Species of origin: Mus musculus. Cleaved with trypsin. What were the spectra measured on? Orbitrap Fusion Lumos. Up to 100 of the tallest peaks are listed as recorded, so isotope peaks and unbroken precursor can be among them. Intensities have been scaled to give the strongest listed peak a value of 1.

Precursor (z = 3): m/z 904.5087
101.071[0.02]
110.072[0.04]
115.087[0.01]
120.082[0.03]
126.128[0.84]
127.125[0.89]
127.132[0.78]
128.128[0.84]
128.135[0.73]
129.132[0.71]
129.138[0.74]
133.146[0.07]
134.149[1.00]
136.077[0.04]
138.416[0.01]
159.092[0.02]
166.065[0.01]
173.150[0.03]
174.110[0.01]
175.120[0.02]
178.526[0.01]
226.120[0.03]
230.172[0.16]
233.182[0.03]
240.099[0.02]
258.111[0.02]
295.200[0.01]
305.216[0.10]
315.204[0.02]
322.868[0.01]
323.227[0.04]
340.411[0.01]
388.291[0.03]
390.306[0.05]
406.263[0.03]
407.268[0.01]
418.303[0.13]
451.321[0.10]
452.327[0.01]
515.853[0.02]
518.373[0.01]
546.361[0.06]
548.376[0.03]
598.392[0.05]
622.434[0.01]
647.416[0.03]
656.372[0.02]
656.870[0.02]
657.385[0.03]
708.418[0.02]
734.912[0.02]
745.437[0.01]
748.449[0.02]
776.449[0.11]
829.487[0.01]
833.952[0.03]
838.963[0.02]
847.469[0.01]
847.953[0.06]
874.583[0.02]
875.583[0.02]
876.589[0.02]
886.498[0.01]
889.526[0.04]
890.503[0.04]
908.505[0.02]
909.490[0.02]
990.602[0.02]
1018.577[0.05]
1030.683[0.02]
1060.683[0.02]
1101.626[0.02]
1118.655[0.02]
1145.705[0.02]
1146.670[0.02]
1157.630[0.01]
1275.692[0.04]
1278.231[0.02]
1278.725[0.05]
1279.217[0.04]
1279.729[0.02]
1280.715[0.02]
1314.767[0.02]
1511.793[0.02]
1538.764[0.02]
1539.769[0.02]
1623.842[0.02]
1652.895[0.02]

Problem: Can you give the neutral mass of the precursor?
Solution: Mass (neutral) 2710.504 Da, computed as (m/z − 1.00728) × 3.

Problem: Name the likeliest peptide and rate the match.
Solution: [TMTpro]-LQTELEQEYQDK[TMTpro]FK[TMTpro]
Match confidence: 99%

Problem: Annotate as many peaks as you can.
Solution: immonium Q (101.071) | immonium F (120.082) | tag reporter (126.128) | tag reporter (127.125) | tag reporter (127.132) | tag reporter (128.128) | tag reporter (128.135) | tag reporter (129.132) | tag reporter (129.138) | tag reporter (133.146) | tag reporter (134.149) | immonium Y (136.077) | cleaved tag (305.216) | a1 (390.306) | b1 (418.303) | y1 (451.321) | y1 13C (452.327) | y3²⁺ (515.853) | a2 (518.373) | b2 (546.361) | y2 (598.392) | b3 (647.416) | b4 (776.449) | y8-NH3²⁺ (838.963) | y8²⁺ (847.469) | b5 (889.526) | b6 (1018.577) | y3 (1030.683) | y4 (1145.705) | b8 (1275.692)

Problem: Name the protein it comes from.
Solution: 1-phosphatidylinositol 4,5-bisphosphate phosphodiesterase beta-1 (Plcb1, Q9Z1B3), residues 1142 to 1155 (shared; other genes: 1).

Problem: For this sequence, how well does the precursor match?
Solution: We calculate m/z 904.5073, so the error is +1.6 ppm.

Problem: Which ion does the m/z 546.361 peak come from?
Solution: The m/z 546.361 peak is b2, meaning the first 2 residues (LQ), charge 1+.